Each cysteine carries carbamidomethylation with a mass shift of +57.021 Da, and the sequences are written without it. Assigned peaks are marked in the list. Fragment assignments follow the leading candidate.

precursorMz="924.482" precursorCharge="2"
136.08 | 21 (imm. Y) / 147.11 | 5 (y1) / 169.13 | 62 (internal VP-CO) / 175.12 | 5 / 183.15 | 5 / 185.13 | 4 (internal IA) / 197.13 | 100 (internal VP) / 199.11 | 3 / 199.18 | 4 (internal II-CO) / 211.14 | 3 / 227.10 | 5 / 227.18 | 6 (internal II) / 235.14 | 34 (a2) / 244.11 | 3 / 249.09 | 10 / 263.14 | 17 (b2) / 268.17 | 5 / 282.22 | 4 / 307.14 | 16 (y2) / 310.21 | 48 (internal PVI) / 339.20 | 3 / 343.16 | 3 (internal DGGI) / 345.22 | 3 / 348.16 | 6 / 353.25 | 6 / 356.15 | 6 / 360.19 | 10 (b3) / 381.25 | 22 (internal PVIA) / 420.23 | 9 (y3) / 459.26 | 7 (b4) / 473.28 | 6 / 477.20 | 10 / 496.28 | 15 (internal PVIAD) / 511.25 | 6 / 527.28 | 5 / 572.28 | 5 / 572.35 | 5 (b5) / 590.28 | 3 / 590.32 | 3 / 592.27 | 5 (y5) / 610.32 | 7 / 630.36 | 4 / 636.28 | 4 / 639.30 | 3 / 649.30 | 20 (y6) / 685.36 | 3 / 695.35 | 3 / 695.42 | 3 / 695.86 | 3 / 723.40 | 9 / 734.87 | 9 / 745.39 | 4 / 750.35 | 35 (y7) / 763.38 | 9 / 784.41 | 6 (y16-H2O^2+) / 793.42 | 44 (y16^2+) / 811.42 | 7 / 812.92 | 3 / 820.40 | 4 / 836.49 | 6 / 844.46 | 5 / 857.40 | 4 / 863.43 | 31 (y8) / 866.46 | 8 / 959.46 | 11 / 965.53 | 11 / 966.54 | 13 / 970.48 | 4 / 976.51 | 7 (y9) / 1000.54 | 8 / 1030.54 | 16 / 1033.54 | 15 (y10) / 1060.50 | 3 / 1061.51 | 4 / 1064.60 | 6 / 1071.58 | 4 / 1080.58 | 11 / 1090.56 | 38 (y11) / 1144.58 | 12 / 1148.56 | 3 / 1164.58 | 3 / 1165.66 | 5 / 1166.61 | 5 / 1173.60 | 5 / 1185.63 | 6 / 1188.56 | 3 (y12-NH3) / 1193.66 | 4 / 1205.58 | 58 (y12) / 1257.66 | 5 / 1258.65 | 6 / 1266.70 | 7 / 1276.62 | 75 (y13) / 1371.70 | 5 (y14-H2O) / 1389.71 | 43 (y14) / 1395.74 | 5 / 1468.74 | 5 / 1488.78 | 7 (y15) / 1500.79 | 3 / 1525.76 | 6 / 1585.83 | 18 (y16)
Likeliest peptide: YVPVIADGGIITGGDICK
Assignment confidence: very high
Other possibilities: none
PTMs: only the fixed ones
Chemical formula: C82H134N20O26S
Theoretical neutral mass: 1846.9499 Da
Backbone bonds with an ion: 15 of 17
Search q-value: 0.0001
Protein match: IMP dehydrogenase subunit (guaB, P73853)
Position in protein: 255-272
Taxon: Synechocystis sp.
Residues the ladder does not order: Y1-V2, G14-D15

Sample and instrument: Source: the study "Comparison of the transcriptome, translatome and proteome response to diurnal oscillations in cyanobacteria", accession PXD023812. Sample species: Synechocystis sp. PCC 6803 substr. GT-I. Sample conditions: strain: PCC 6803 substrain GT-I; material: cells; medium: BG-11; setting: turbidostat photobioreactor, artificial day-night light regime, 7% CO2. Digestion: trypsin. Fragmentation: HCD; instrument: Q Exactive HF.